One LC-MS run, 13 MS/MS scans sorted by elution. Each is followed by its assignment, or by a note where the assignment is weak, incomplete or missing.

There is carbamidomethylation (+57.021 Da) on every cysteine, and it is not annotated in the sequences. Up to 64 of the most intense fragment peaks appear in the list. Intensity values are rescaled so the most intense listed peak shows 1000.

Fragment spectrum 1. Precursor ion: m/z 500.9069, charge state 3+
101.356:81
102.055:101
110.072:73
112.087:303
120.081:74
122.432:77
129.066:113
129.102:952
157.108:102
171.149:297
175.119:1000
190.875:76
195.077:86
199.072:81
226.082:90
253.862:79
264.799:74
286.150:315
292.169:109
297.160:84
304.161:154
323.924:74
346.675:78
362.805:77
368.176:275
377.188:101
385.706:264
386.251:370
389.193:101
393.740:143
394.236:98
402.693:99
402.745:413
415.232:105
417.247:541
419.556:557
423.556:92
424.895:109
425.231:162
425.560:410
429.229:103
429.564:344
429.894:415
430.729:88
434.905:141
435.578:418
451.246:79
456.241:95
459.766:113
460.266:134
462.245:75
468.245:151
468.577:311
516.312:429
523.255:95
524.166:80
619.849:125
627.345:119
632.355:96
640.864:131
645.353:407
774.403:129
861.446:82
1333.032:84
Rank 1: RTKS[+79.9663]SSEEVLER - 0.50; RTKSS[+79.9663]SEEVLER - 0.25; RTKSSS[+79.9663]EEVLER - 0.15
These differ only in where the modification sits.
Organism: Homo sapiens | Precursor neutral mass: 1499.699 Da
What each peak is, assuming the first:
immonium E 102.055
immonium R-NH3 112.087
y1-H2O 157.108
y1 175.119
y2-H2O 286.150
y2 304.161
b3 386.251
y3 417.247
parent-H3PO4+++ 468.245
y4 516.312
y5-H2O 627.345
y5 645.353
y6 774.403
y7 861.446

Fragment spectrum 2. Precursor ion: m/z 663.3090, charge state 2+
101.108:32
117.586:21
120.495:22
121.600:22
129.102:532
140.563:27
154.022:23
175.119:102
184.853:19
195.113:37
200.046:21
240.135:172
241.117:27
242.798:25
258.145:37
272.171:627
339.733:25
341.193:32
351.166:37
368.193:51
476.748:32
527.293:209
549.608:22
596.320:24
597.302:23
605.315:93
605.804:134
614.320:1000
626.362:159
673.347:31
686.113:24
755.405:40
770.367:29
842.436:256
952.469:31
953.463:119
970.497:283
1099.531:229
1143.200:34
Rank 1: KEQSEVSVS[+79.9663]PR - 0.95
Organism: Homo sapiens | Precursor neutral mass: 1324.603 Da | Order not fixed by the main ion series: K1-E2, Q3-S9
What each peak is:
a1 101.108
y1 175.119
b2-H2O 240.135
b2-NH3 241.117
b2 258.145
y2 272.171
y3-H3PO4 341.193
b3-H2O 368.193
y5-H3PO4 527.293
parent-H3PO4++ 614.320
y6-H3PO4 626.362
y7-H3PO4 755.405
b7-H2O 770.367
y8-H3PO4 842.436
y9-H3PO4 970.497
y10-H3PO4 1099.531

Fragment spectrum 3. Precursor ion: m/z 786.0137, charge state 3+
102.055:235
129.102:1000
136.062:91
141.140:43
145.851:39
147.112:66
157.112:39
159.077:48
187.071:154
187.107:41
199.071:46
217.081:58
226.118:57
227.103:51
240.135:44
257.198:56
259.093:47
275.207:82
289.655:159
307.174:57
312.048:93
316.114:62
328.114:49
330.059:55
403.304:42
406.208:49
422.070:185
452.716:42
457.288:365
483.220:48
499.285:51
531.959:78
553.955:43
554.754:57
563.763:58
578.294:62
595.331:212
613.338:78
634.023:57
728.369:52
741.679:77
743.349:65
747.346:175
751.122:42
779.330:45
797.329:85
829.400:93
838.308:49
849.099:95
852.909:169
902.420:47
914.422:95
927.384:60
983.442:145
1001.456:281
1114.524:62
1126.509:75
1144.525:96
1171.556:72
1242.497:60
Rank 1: KAVAEEDNGSIGEETDSS[+79.9663]PGRK - 0.90; KAVAEEDNGSIGEETDS[+79.9663]SPGRK - 0.10
These differ only in where the modification sits.
Organism: Homo sapiens | Precursor neutral mass: 2355.019 Da | Order not fixed by the main ion series: K1-E5, E6-D7, N8-G9, T15-S18, P19-R21
What each peak is, assuming the first:
immonium E 102.055
y1-H2O 129.102
y1 147.112
y6-H3PO4++ 307.174
int GEE 316.114
y4 457.288
b5 499.285
y6-H3PO4 613.338
y7-H3PO4 728.369
b7 743.349
b9 914.422
y8 927.384
b10-H2O 983.442
b10 1001.456
b11 1114.524
y11-H3PO4 1144.525
b12 1171.556
y11 1242.497

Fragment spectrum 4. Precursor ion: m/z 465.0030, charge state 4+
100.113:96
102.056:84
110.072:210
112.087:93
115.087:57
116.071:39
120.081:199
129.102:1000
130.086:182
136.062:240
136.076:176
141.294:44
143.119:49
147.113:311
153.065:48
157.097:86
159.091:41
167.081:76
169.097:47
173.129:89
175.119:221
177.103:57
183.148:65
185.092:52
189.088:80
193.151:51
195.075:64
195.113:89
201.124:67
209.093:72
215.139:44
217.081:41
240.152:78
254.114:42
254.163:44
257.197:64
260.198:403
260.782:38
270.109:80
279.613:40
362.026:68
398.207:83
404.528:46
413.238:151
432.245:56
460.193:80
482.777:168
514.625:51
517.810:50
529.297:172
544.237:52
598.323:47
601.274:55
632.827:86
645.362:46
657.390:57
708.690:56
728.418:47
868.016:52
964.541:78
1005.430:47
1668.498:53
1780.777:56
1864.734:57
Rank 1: KKGVEPS[+79.9663]PSPIKPGDIK - 0.45; KKGVEPSPS[+79.9663]PIKPGDIK - 0.45
These differ only in where the modification sits.
Organism: Homo sapiens | Precursor neutral mass: 1855.983 Da
What each peak is, assuming the first:
immonium E 102.056
b2++ 129.102
y1-NH3 130.086
y1 147.113
b2 257.197
y2 260.198
int PGD 270.109
y4 432.245
y5 529.297
y6 657.390

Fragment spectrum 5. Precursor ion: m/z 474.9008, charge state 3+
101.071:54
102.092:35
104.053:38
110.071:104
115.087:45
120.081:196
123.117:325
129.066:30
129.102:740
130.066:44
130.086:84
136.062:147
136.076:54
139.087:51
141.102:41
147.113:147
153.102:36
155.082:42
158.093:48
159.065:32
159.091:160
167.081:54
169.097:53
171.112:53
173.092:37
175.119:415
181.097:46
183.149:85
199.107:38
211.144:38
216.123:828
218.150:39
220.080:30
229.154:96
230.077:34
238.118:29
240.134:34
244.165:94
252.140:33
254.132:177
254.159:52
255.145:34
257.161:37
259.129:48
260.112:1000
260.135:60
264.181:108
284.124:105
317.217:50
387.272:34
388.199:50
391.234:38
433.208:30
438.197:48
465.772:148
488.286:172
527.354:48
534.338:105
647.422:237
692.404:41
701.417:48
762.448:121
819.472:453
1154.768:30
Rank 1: TPTSS[+79.9663]PASSPLVAK - 0.55; T[+79.9663]PTSSPASSPLVAK - 0.15; TPTS[+79.9663]SPASSPLVAK - 0.10; TPT[+79.9663]SSPASSPLVAK - 0.05
These differ only in where the modification sits.
Organism: Homo sapiens | Precursor neutral mass: 1421.681 Da
What each peak is, assuming the first:
y1-H2O 129.102
y1-NH3 130.086
y1 147.113
a2 171.112
b2-H2O 181.097
b2 199.107
y2 218.150
y5++ 264.181
y3 317.217
y5 527.354
y7 701.417

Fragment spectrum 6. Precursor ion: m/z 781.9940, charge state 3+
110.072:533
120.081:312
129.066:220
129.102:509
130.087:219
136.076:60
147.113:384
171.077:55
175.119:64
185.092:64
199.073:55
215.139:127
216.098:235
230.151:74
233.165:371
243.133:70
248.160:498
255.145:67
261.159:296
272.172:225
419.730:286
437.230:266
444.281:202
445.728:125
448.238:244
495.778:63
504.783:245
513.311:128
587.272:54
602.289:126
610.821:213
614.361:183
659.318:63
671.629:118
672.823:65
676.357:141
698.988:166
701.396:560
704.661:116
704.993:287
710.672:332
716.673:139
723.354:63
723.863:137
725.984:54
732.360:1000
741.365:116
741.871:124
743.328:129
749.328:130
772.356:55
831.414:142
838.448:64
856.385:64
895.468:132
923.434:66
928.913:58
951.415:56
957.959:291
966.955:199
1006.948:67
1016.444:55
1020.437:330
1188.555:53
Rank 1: TNS[+79.9663]SDSERS[+79.9663]PDLGHSTQIPR - 0.35; TNSS[+79.9663]DSERS[+79.9663]PDLGHSTQIPR - 0.35; TNSSDS[+79.9663]ERS[+79.9663]PDLGHSTQIPR - 0.15; TNS[+79.9663]SDS[+79.9663]ERSPDLGHSTQIPR - 0.05
These differ only in where the modification sits.
Organism: Homo sapiens | Precursor neutral mass: 2342.960 Da
What each peak is, assuming the first:
immonium H 110.072
y1 175.119
b2-NH3 199.073
b2 216.098
y2-NH3 255.145
y2 272.172
y7++ 419.730
y8++ 448.238
y9-H2O++ 495.778
y9++ 504.783
y4 513.311
y11++ 610.821
y5 614.361
y6 701.396
parent-H3PO4+++ 749.328
y15-H3PO4++ 831.414
y7 838.448
y8 895.468
y16-H2O++ 928.913

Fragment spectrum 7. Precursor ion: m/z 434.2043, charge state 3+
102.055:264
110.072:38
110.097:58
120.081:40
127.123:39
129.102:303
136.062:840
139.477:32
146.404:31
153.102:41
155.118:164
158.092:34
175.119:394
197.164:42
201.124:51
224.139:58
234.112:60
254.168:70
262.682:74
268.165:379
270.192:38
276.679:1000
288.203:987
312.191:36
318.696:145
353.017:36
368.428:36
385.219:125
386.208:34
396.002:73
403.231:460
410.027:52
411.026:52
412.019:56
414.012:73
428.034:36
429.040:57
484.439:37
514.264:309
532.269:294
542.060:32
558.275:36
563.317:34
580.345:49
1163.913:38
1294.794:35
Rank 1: KLSCS[+79.9663]LEDLR - 0.90; KLS[+79.9663]CSLEDLR - 0.05
These differ only in where the modification sits.
Organism: Homo sapiens | Precursor neutral mass: 1299.591 Da | Order not fixed by the main ion series: K1-L6
What each peak is, assuming the first:
immonium E 102.055
y1-NH3 158.092
y1 175.119
y2-H2O 270.192
y2 288.203
b3-NH3 312.191
y3-H2O 385.219
y3-NH3 386.208
y3 403.231
y4-H2O 514.264
y4 532.269
b5-H3PO4 558.275

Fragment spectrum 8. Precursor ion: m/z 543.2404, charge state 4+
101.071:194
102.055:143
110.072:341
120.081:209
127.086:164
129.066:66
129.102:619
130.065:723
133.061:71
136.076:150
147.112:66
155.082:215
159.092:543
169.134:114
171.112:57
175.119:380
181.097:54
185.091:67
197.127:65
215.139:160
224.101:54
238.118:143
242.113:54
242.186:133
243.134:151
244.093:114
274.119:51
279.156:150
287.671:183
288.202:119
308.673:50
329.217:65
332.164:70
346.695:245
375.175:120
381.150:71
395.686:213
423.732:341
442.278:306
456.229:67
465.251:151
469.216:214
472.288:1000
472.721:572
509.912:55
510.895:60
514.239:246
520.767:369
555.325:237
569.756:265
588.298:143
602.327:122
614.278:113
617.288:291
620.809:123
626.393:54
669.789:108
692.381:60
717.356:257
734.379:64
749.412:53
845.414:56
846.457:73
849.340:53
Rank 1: KLSSWDQAET[+79.9663]PGHT[+79.9663]PSLR - 0.99
Organism: Homo sapiens | Precursor neutral mass: 2168.932 Da | Order not fixed by the main ion series: K1-L2, S4-W5, A8-T10, P11-G12, H13-T14, P15-S16
What each peak is:
immonium Q 101.071
immonium E 102.055
immonium H 110.072
int PG-CO 127.086
int PG 155.082
immonium W 159.092
y1 175.119
int PS 185.091
b2 242.186
int DQ 244.093
int SW 274.119
y2 288.202
b3 329.217
y6-H3PO4++ 346.695
y6++ 395.686
y8-H3PO4++ 423.732
y4 472.288
y8++ 472.721
y5-H3PO4 555.325
b5 602.327
y11-H3PO4++ 614.278
y6-H3PO4 692.381
b6 717.356
b7 845.414
y8-H3PO4 846.457

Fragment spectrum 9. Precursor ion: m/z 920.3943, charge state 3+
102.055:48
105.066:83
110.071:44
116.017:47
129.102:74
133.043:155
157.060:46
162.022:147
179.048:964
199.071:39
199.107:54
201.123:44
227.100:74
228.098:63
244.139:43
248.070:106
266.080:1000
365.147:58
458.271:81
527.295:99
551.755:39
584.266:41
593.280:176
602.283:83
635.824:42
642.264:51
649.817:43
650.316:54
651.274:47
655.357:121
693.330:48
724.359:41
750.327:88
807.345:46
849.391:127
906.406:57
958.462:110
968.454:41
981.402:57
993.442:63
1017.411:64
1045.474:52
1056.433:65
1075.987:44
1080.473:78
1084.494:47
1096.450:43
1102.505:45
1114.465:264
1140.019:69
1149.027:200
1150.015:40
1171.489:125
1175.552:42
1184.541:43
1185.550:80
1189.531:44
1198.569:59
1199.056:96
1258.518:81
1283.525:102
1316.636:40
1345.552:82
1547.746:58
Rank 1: SRTLS[+79.9663]QSSESGTLSSGPPGHTMEVSC - 0.80; SRTLSQS[+79.9663]SESGTLSSGPPGHTMEVSC - 0.05
These differ only in where the modification sits.
Organism: Homo sapiens | Precursor neutral mass: 2758.161 Da
What each peak is, assuming the first:
immonium E 102.055
immonium H 110.071
immonium C(cam) 133.043
y1 179.048
int LS 201.123
b2 244.139
y2-H2O 248.070
y2 266.080
y3 365.147
b4 458.271
b5-H3PO4 527.295
b11-H3PO4++ 551.755
b12-H3PO4++ 602.283
b12-H2O++ 642.264
b12++ 651.274
b6-H3PO4 655.357
b9-H3PO4 958.462
b20-H3PO4++ 968.454
y9 1017.411
b9 1056.433
b22-H3PO4++ 1084.494
y10-H2O 1096.450
b11-H3PO4 1102.505
y10 1114.465
b23-H3PO4++ 1149.027
y11 1171.489
b24-H3PO4++ 1198.569
y12 1258.518
b12-H2O 1283.525
b13-H3PO4 1316.636
y13 1345.552

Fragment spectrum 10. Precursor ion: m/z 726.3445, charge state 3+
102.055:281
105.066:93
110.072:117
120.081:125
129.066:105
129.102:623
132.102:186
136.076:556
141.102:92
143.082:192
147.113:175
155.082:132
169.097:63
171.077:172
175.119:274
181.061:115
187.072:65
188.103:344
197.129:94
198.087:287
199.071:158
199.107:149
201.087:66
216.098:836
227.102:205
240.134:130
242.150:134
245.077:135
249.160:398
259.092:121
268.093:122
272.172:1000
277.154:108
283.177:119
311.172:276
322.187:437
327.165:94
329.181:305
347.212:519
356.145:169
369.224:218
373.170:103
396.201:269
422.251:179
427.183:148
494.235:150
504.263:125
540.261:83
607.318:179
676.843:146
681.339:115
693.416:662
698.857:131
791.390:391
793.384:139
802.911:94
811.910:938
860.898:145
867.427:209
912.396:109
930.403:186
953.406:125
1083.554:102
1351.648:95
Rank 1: NTLQPEEALSTSDPRVS[+79.9663]PR - 0.90
Organism: Homo sapiens | Precursor neutral mass: 2176.012 Da | Order not fixed by the main ion series: N1-T2, P5-D13, P14-S17
What each peak is:
immonium E 102.055
y1 175.119
a2 188.103
b2-H2O 198.087
b2-NH3 199.071
int PE-CO 199.107
int EA 201.087
b2 216.098
int PE 227.102
int LQ 242.150
int EE 259.092
y2 272.172
b3-H2O 311.172
b3 329.181
y6-H3PO4++ 347.212
int PEE 356.145
y6++ 396.201
int PEEA 427.183
y6-H3PO4 693.416
y13-H3PO4++ 698.857
y6 791.390
y15-H3PO4++ 811.910
y15++ 860.898
y10-H3PO4 1083.554

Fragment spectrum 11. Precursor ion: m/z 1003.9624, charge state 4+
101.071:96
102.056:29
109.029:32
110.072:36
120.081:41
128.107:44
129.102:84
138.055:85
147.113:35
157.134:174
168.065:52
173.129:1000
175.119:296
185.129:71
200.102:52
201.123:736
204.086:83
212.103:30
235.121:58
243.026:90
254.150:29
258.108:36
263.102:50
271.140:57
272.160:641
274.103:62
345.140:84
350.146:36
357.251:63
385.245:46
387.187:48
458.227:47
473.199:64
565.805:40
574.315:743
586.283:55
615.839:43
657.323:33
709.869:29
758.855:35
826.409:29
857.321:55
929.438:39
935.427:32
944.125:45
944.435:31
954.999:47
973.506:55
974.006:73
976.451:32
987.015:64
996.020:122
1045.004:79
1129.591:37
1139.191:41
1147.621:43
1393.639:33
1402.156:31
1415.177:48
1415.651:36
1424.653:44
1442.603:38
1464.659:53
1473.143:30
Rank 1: TVAISDAAQLPHDYCTT[+79.9663]PGGTLFSTT[+79.9663]PGGTRIIYDR - 0.35; TVAIS[+79.9663]DAAQLPHDYCTTPGGTLFSTT[+79.9663]PGGTRIIYDR - 0.20; TVAISDAAQLPHDYCTT[+79.9663]PGGTLFS[+79.9663]TTPGGTRIIYDR - 0.05; TVAISDAAQLPHDYCT[+79.9663]TPGGTLFSTT[+79.9663]PGGTRIIYDR - 0.05; something else - 0.35
These differ only in where the modification sits.
Precursor neutral mass: 4011.820 Da
What each peak is, assuming the first:
immonium Q 101.071
immonium H 110.072
immonium F 120.081
int AI-CO 157.134
a2 173.129
y1 175.119
int AI 185.129
int AQ 200.102
b2 201.123
int PGG 212.103
b3-H2O 254.150
int DAA 258.108
int AAQ 271.140
b3 272.160
int SDA 274.103
int SDAA 345.140
int PHD 350.146
a4 357.251
b4 385.245
int AISD 387.187
y10-NH3++ 565.805
y10++ 574.315
y11-H3PO4++ 615.839
y13-H3PO4++ 709.869
y13++ 758.855
y19-H3PO4++ 996.020
y19++ 1045.004
y10 1147.621
y25-H3PO4++ 1424.653

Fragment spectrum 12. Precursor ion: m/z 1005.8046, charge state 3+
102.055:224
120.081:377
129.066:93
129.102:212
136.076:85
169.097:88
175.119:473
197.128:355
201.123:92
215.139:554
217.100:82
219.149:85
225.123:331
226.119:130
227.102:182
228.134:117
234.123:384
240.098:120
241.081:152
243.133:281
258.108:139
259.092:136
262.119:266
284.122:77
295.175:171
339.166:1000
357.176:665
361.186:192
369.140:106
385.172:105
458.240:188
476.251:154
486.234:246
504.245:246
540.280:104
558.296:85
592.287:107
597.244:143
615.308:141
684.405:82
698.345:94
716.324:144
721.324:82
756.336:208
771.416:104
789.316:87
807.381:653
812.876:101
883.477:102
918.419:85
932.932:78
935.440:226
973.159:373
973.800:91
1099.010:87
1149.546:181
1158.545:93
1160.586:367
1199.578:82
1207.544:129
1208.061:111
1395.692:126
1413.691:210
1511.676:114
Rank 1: ELNFVTDSVEQELPSS[+79.9663]PKQPICFDR - 0.98
Organism: Homo sapiens | Precursor neutral mass: 3014.392 Da | Order not fixed by the main ion series: E1-L2, V5-D7, S8-E12, P14-S16, P17-K18, P20-I21, C22-D24
What each peak is:
a1 102.055
immonium F 120.081
y1 175.119
int VT 201.123
a2 215.139
b2-H2O 225.123
int QP 226.119
int LN 228.134
int NF-CO 234.123
int EQ-H2O 240.098
b2 243.133
int EQ 258.108
int NF 262.119
b3-H2O 339.166
b3 357.176
int NFV 361.186
a4 476.251
b4-H2O 486.234
b4 504.245
y4 597.244
y10-H3PO4++ 615.308
y12++ 756.336
y6 807.381
y13++ 812.876
y7-NH3 918.419
y7 935.440
y18++ 1099.010
y9 1160.586
y12-H3PO4 1413.691
y12 1511.676

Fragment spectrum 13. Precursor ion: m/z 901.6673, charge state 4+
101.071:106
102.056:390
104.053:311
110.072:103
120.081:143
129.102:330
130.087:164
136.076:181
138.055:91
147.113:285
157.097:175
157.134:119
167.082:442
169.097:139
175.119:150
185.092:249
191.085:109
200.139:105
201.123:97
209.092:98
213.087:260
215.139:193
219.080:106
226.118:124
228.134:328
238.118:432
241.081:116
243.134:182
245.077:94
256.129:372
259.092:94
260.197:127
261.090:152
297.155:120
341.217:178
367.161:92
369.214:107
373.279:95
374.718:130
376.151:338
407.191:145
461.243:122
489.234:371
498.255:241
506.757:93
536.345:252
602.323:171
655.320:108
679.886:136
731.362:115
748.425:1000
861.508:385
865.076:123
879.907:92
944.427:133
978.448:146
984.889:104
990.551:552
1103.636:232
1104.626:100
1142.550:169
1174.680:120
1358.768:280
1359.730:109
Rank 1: LNNSS[+79.9663]PNSSGGVKEDCTASMEPSAIELPDYLIK - 0.55; LNNS[+79.9663]SPNSSGGVKEDCTASMEPSAIELPDYLIK - 0.15; LNNSSPNS[+79.9663]SGGVKEDCTASMEPSAIELPDYLIK - 0.05; LNNSSPNSS[+79.9663]GGVKEDCTASMEPSAIELPDYLIK - 0.05; something else - 0.20
These differ only in where the modification sits.
Organism: Homo sapiens | Precursor neutral mass: 3602.640 Da
What each peak is, assuming the first:
immonium E 102.056
immonium M 104.053
y1-H2O 129.102
y1-NH3 130.087
immonium Y 136.076
y1 147.113
a2 200.139
b2 228.134
int PSA-H2O 238.118
int PSA 256.129
y2 260.197
int PSAI 369.214
y3 373.279
y6++ 374.718
int PDY 376.151
int LPDY 489.234
int PSAIE 498.255
y4 536.345
int PDYLI 602.323
y12++ 679.886
y6 748.425
y7 861.508
b19-NH3++ 984.889
y8 990.551
y9 1103.636
y10 1174.680
y12 1358.768

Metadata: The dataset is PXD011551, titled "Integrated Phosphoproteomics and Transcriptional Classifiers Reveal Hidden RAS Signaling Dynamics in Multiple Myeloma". The sample was sourced from Homo sapiens. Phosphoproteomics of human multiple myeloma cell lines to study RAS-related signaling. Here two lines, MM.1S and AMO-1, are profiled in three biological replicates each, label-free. Recorded for this sample: health: multiple myeloma; strain: AMO-1; extract: phosphopeptide enrichment (Fe3+-IMAC). Proteins were cut into peptides with trypsin. Acquired on Q Exactive Plus with HCD.